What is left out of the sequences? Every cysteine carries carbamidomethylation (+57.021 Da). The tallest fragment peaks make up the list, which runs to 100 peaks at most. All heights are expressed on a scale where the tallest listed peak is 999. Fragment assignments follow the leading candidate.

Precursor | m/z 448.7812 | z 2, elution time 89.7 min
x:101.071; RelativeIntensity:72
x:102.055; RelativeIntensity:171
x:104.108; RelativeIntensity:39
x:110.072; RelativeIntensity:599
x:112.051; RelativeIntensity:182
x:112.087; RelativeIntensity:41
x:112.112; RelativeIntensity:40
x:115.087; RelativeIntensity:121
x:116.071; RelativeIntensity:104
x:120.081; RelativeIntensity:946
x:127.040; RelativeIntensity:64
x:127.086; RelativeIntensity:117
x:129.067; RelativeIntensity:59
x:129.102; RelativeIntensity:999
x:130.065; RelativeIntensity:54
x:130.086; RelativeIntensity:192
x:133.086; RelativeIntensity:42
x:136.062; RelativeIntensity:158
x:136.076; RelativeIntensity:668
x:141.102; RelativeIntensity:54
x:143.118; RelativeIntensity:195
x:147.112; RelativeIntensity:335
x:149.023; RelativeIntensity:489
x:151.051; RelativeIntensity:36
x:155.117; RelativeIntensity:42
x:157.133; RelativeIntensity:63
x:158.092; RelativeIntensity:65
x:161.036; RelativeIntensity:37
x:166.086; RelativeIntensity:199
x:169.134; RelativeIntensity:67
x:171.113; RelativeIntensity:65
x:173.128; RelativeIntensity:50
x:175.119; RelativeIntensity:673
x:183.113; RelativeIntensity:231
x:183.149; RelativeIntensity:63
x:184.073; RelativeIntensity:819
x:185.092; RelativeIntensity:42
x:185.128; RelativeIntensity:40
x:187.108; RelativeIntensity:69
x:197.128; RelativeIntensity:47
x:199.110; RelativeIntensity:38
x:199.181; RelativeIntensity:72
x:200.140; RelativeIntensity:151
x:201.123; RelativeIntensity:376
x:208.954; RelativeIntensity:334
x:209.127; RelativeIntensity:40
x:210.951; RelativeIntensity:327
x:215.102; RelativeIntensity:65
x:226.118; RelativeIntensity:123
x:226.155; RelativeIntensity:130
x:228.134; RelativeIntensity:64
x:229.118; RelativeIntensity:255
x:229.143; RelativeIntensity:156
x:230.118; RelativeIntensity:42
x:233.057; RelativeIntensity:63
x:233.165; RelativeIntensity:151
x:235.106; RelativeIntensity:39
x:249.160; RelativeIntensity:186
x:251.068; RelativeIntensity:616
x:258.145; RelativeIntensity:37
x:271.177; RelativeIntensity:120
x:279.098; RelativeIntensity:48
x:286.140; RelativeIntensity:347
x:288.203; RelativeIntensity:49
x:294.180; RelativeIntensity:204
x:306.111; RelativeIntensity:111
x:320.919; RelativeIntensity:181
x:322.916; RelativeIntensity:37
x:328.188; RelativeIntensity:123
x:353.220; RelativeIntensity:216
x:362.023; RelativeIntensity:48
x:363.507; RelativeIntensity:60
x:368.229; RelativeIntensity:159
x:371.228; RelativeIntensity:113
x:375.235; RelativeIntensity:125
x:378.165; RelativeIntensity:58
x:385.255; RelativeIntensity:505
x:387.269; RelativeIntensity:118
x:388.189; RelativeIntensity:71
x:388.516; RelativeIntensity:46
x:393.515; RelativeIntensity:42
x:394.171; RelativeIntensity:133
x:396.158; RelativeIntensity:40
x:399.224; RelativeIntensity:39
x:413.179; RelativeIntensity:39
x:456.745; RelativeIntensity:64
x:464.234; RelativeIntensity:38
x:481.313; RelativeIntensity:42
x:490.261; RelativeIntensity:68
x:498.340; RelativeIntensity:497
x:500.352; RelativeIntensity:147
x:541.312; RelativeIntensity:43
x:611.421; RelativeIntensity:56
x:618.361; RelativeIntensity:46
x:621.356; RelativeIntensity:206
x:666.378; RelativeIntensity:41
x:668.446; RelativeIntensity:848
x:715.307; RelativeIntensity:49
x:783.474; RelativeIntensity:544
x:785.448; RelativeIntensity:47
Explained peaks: y(1) (175.119), y(2) (288.203), y(3) (385.255), y(4) (498.340), y(5) (611.421), y(6) (668.446), y(7) (783.474), b(2) (229.118), b(3) (286.140), b(4) (399.224), y(1)-NH3 (158.092), y(2)-NH3 (271.177), y(3)-NH3 (368.229), y(4)-NH3 (481.313), a(2) (201.123), a(3) (258.145), a(4) (371.228), immonium R-NH3 (112.087)
Suggested sequence: LDGLLPLR
Confidence: confident, 99%
Elemental formula: C41H73N11O11; Precursor error: -1.4 ppm; Bonds covered: 7 of 7; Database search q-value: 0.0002; Observed mass: 895.548 Da; Residues whose order the peaks leave open: none

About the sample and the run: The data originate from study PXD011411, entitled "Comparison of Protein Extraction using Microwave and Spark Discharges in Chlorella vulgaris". The origin of the sample is Chlorella vulgaris. Conditions of this sample: material: whole cells; treatment: spark discharge; extract: pellet; time: directly processed. Digestion: trypsin. Peptides were fragmented with HCD and the spectra were recorded on Q Exactive.